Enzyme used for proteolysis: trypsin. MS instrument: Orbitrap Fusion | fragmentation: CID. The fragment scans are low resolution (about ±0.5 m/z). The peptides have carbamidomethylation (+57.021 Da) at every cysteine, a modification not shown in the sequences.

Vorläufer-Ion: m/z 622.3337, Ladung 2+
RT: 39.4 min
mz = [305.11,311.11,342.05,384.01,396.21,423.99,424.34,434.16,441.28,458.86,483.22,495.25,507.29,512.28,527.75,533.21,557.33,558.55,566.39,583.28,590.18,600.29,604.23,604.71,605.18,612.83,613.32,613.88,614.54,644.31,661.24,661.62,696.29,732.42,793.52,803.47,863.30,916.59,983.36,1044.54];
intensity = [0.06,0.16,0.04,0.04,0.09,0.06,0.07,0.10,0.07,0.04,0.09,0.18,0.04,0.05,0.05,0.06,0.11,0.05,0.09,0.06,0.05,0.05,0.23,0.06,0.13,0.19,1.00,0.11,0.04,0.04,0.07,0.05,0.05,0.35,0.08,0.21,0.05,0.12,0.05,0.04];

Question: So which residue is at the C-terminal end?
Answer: Lysine (K).

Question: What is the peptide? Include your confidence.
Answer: QAQLAAQVEASK
Estimated probability: 0.99

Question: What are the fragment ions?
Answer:
y3 305.11
y4 434.16
y5 533.21
y6 661.24
y7 732.42
y8 803.47
y9 916.59
y9++ 458.86
y10 1044.54
b4 441.28
b5 512.28
b6 583.28
y6-NH3 644.31
b3-NH3 311.11
b4-NH3 424.34
b5-NH3 495.25
b6-NH3 566.39
b8-NH3 793.52
parent-H2O++ 613.32

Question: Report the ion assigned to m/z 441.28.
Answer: The signal at m/z 441.28 corresponds to b4, namely the first 4 residues (QAQL), charge 1+.

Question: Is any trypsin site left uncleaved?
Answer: Zero missed sites.

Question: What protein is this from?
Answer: PH domain-containing protein (AB1Y20_002444, A0AB34J7Z4), residues 788 to 799.